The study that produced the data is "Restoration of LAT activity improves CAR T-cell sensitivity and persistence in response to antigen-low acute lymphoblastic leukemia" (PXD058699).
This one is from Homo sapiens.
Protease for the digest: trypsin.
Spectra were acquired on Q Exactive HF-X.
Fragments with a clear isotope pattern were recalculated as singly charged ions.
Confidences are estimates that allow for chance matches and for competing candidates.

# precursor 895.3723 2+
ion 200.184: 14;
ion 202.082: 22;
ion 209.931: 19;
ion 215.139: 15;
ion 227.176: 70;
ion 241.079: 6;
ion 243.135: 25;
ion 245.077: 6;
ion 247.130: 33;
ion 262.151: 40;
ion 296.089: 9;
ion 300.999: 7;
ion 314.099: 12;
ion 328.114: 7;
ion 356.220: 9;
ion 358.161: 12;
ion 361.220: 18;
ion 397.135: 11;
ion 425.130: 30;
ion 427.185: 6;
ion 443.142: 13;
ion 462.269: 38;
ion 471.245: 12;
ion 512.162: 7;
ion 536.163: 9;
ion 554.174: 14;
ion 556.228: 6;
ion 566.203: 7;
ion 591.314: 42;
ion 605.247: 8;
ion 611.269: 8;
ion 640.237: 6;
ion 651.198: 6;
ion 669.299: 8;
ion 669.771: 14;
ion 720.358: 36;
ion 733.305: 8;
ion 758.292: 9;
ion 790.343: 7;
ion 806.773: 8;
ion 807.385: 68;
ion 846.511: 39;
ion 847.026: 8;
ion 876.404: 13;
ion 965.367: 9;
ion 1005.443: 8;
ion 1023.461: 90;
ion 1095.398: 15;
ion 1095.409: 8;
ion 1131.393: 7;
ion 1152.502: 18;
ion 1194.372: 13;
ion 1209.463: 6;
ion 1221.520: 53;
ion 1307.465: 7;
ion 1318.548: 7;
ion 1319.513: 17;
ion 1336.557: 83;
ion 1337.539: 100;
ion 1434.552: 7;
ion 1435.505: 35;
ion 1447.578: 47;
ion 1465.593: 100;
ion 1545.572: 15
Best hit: LLEDS[+79.9663]EESSEETVSR - firm
Modified residues: phosphorylation on S5 | Elemental formula: C68H113N18O36P | Theoretical neutral mass: 1788.7302 Da | Cleavages seen: 11 of 14 | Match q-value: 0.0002 | Protein match: Pre-mRNA-splicing factor ATP-dependent RNA helicase DHX16 (DHX16, O60231) | Location: 99-113 | Residues the ladder does not order: E7-S8, S14-R15
Fragment matches: 262.151 [y2], 361.220 [y3], 462.269 [y4], 591.314 [y5], 720.358 [y6], 807.385 [y7], 1023.461 [y9], 1152.502 [y10], 1319.513 [y11], 1434.552 [y12], 227.176 [b2], 356.220 [b3], 471.245 [b4], 876.404 [y8-18], 1005.443 [y9-18], 1221.520 [y11-98], 611.269 [y11-98(2+)], 1336.557 [y12-98], 1465.593 [y13-98], 1545.572 [y13-18], 733.305 [y13-98(2+)], 965.367 [b8-18], 215.139 [LE-28 internal], 243.135 [LE internal], 245.077 [ED internal], 358.161 [LED internal]